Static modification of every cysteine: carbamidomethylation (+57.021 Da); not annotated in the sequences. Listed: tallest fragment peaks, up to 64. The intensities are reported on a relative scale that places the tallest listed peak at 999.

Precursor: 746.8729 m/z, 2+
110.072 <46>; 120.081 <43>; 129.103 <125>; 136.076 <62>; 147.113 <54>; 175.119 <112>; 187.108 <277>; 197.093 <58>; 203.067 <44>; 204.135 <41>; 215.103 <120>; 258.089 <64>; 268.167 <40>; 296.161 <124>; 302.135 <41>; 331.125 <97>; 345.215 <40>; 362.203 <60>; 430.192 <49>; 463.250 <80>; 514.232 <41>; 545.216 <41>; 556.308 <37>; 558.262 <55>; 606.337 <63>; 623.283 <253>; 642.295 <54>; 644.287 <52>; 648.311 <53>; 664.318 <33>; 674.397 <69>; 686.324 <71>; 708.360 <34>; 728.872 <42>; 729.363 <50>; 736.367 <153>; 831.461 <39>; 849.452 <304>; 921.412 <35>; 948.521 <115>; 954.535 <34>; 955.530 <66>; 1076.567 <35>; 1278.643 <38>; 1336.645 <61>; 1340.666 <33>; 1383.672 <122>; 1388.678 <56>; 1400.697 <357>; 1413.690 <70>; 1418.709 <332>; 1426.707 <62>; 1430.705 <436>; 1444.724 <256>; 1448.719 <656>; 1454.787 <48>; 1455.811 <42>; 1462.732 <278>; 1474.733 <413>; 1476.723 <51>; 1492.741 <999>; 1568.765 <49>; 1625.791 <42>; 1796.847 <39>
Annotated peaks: 147.113 = y1; 204.135 = y2; 362.203 = y4; 463.250 = y5; 623.283 = y6; 736.367 = y7; 849.452 = y8; 948.521 = y9; 1278.643 = y12; 215.103 = b2; 302.135 = b3; 545.216 = b5; 644.287 = b6; 129.103 = y1-H2O; 197.093 = b2-H2O; 187.108 = a2; 1492.741 = prec; 331.125 = internal SDQ; 430.192 = internal VSDQ
Hits: {"DVSDQVLICTGTGK": 0.99}
Modifications: only the fixed ones; Chemical formula: C61H105N17O24S; Calculated monoisotopic mass: 1491.7239 Da; Share of listed intensity explained: 38%; Species: Sordaria macrospora; Measured neutral mass: 1491.731 Da; Residues whose order the peaks leave open: D1-V2, D4-Q5, G11-T12

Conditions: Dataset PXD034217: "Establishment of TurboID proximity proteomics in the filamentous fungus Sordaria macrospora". Sample: Sordaria macrospora. Digestion of the proteins employed trypsin. Spectra were acquired on Q Exactive HF. The software merged each recognised isotope cluster into one peak at charge 1.